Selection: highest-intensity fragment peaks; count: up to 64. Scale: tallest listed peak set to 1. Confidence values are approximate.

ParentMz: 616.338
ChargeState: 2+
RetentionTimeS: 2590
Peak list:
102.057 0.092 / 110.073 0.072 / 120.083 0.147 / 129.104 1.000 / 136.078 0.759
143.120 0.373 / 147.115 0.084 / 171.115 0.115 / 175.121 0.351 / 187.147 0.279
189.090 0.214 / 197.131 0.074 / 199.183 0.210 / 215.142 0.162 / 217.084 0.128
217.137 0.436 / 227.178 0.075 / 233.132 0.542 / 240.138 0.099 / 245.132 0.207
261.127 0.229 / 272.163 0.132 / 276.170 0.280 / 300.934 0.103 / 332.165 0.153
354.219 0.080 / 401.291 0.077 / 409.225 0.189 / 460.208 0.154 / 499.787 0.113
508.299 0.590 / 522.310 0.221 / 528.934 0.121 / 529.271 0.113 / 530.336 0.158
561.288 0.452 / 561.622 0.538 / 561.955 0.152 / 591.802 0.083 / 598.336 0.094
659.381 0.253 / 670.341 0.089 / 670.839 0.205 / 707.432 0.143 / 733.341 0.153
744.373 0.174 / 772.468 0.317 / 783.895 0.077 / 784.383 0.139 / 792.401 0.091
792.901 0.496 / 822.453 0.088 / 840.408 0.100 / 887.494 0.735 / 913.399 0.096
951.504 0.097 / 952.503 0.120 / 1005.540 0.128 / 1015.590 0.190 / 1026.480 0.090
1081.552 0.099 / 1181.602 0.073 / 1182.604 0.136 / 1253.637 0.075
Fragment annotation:
  175.121 y1 +R
  401.291 y3 +II
  530.336 y4 +E
  659.381 y5 +E
  772.468 y6 +L
  887.494 y7 +D
  1015.590 y8 +K
  508.299 y8++
  217.084 b2 +SE
  460.208 b4 +KD
  499.787 y8-NH3++
  189.090 a2
  102.057 E immonium
Best candidate: SEKDLEEIIR
P(correct): 99%
PTMs: none
Chemical formula: C52H90N14O20
Theoretical neutral mass: 1230.6456 Da
Cleavages seen: 7 of 9
From protein: DNA polymerase III PolC-type (polC, A0AAW9JNV0)
Location: 717-726
Species: Carnobacterium maltaromaticum
Measured neutral mass: 1230.661 Da
Order not shown by the fragments: S1-E2
Looks chimeric with: YPPFSATEEDGKIYAR, 3+, precursor 615.31. Ions: b2 261.127, y3 409.225, y4 522.310, y6 707.432, y7 822.453, y8 951.504, y10 1181.602

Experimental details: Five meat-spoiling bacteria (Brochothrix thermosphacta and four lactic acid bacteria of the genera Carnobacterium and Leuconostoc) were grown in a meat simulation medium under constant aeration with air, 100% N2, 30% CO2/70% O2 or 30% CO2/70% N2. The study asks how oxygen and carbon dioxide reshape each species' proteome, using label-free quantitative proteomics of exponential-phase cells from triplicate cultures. Sample conditions: material: bacterial cells; medium: meat simulation medium; time: exponential growth phase. Peptides were produced with trypsin as the protease. The peptide ions were fragmented by HCD; the mass spectrometer was Q Exactive HF-X.